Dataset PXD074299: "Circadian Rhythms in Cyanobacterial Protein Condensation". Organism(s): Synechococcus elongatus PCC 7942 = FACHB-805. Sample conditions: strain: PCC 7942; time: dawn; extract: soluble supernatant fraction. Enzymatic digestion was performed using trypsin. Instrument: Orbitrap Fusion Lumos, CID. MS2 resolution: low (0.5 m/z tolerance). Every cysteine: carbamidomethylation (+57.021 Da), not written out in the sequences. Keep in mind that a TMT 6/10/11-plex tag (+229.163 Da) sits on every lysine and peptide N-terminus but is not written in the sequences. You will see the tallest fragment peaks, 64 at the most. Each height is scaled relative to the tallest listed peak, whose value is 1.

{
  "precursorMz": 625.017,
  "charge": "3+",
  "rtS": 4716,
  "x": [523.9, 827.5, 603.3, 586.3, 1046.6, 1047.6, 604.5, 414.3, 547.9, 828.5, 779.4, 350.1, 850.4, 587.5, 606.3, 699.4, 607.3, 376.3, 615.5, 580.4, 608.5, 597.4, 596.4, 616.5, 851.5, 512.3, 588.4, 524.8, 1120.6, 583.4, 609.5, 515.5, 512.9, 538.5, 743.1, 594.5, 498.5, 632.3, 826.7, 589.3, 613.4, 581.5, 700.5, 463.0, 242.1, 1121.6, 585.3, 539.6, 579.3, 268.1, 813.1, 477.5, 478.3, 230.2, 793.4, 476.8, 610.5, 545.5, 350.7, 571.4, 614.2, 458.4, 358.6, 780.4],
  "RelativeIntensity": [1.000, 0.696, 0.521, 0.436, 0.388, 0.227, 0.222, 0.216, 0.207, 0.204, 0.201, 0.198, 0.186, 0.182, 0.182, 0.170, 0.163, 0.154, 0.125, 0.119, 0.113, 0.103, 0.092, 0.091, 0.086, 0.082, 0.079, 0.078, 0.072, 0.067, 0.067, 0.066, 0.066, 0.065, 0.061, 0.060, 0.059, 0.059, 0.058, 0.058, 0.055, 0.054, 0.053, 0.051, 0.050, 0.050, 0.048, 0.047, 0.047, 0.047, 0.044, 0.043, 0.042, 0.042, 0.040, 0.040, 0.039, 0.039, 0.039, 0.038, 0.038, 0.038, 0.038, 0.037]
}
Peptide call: LDQLQPVAFNETIR, 0.99
Modifications: only the fixed ones; Molecular formula: C81[13C]4H138N21[15N]O25; Theoretical neutral mass: 1872.0308 Da; Explained intensity: 54%; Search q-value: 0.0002; Source protein: peptidylprolyl isomerase (Synpcc7942_1906, Q31LY3); Residues: 210-223; Taxon: Synechococcus elongatus
Assigned peaks:
b5++	414.3
b2	458.4
b7++	512.3
y9++	523.9
b8++	547.9
b3	586.3
b3 iso1	587.5
y5	632.3
b4	699.4
b4 iso1	700.5
y6	779.4
y6 iso1	780.4
b12++	793.4
b5	827.5
b5 iso1	828.5
y7	850.4
y7 iso1	851.5
y9	1046.6
y9 iso1	1047.6